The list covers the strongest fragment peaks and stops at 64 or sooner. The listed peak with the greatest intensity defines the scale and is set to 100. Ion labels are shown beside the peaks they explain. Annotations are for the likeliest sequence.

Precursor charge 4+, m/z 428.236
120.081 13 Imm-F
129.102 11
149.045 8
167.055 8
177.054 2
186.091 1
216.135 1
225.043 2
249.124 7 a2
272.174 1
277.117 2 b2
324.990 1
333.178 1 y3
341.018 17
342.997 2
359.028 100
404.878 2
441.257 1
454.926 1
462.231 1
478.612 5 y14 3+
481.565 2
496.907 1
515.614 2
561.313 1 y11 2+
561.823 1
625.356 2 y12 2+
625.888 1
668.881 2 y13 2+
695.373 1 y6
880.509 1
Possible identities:
1. FEPSKGAIGKAYKKDA (confidence 90%)
Modifications: none
Molecular formula: C78H124N20O23
Calculated monoisotopic mass: 1708.9148 Da
Intensity explained: 17%
Bond coverage: 6 of 15
From protein: Glycine--tRNA ligase (GARS1, P41250)
Position in protein: 497-512
Species: Homo sapiens

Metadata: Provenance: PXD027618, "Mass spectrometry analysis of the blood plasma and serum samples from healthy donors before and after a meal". Taxonomy: Homo sapiens. The sample: material: blood serum; clinical group: healthy; extract: endogenous peptides (below 10 kDa ultrafiltrate, C18 desalted). Enzyme: none (no digestion step). Instrument for these spectra: Q Exactive HF.